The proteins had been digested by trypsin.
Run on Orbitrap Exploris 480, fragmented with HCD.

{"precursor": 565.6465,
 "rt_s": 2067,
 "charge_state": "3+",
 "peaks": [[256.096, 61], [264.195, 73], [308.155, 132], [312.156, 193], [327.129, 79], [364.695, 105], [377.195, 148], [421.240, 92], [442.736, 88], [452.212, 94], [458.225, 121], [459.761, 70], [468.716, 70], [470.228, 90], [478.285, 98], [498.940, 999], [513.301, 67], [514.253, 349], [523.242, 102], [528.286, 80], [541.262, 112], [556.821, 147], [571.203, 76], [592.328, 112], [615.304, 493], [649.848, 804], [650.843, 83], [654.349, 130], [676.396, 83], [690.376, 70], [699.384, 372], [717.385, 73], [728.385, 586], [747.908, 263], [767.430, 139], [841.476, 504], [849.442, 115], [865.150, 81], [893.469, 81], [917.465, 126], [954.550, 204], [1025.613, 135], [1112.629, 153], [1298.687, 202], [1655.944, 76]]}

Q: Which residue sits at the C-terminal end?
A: Arginine (R)

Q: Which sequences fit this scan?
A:
#1 LSPVDASALLLTHMAR: 0.99

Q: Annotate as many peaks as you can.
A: y14^3 498.940 | y12^2 649.848 | y6 728.385 | y7 841.476 | y5 615.304 | y13^2 699.384 | y4 514.253 | y14^2 747.908 | y8 954.550 | y12 1298.687 | PVD internal 312.156 | y10 1112.629 | y3 377.195 | y10^2 556.821 | y5^2 308.155 | PVDASA internal 541.262 | y11^2 592.328 | y6^2 364.695 | y7^2 421.240 | y13-H2O^2 690.376 | y9^2 513.301